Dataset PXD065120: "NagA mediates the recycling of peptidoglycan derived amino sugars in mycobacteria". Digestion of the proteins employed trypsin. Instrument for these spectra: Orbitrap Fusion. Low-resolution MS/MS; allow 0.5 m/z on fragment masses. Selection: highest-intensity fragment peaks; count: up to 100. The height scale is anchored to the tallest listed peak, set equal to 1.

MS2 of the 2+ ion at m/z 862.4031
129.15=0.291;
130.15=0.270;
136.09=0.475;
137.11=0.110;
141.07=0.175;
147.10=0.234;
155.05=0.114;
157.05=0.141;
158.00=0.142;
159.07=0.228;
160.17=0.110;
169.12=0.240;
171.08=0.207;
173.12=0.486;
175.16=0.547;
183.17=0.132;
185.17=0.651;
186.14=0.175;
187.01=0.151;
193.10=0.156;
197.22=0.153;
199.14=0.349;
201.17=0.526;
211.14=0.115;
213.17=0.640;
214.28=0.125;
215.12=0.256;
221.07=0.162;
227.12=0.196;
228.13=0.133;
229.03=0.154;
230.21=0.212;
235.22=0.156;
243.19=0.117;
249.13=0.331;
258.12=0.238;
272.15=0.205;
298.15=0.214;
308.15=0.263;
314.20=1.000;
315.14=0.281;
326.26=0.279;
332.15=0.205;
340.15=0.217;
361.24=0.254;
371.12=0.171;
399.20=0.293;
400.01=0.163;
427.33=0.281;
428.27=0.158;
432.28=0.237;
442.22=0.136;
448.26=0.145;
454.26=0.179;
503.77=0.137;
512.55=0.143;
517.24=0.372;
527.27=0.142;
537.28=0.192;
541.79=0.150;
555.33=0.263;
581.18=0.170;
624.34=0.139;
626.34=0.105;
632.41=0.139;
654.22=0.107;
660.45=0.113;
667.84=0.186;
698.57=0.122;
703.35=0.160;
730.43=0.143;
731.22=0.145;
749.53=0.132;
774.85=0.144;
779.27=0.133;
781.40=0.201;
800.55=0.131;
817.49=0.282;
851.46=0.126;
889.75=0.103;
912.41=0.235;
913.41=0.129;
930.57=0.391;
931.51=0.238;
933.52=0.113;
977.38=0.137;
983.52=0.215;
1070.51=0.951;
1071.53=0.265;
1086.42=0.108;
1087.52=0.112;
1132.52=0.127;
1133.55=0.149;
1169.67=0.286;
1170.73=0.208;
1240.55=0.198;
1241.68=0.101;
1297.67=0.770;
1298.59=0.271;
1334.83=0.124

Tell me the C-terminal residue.
Arginine, R.

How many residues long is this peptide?
Peptide length = 17 residues.

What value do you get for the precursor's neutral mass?
Subtract 1.00728 from the m/z and multiply the result by 2: 1722.792 Da.

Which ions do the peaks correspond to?
  175.16 y1 +R
  581.18 y5
  781.40 y7 +AE
  912.41 y8 +M
  983.52 y9 +A
  1070.51 y10 +S
  1169.67 y11 +V
  1240.55 y12 +A
  1297.67 y13 +G
  199.14 b2 +TP
  314.20 b3 +D
  427.33 b4 +I
  555.33 b6 +GA
  537.28 b6-H2O
  171.08 a2
  399.20 a4
  626.34 a7
  913.41 y8 M+1
  1071.53 y10 M+1
  1170.73 y11 M+1
  1241.68 y12 M+1
  1298.59 y13 M+1

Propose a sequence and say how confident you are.
1) TPDIGAVSAMAETMSSR - 0.99